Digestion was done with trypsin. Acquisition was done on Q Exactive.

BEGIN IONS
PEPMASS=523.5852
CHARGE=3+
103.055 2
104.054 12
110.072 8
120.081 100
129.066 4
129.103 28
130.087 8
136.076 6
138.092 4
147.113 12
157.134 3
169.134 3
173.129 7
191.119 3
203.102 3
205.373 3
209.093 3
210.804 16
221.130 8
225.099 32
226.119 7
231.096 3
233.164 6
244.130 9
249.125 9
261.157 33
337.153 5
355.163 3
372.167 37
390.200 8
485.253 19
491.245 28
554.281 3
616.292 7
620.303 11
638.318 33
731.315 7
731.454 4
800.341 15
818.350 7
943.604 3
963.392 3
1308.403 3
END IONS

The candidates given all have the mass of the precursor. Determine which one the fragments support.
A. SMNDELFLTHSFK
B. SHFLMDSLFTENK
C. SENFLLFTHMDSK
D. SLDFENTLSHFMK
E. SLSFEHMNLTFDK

Answer: B
b and y ion matches: 1 for A, 11 for B, 1 for C, 1 for D and 1 for E.

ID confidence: 99%
Annotation: immonium M = 104.054; immonium H = 110.072; immonium F = 120.081; y1-18 = 129.103; y1-17 = 130.087; y1 = 147.113; int TE-28 = 203.102; int FT-28 = 221.130; b2 = 225.099; int TE = 231.096; y2-17 = 244.130; int FT = 249.125; y2 = 261.157; b3 = 372.167; y3 = 390.200; b4 = 485.253; y4 = 491.245; b5 = 616.292; y5-18 = 620.303; y5 = 638.318; b6 = 731.315; b7-18 = 800.341; b7 = 818.350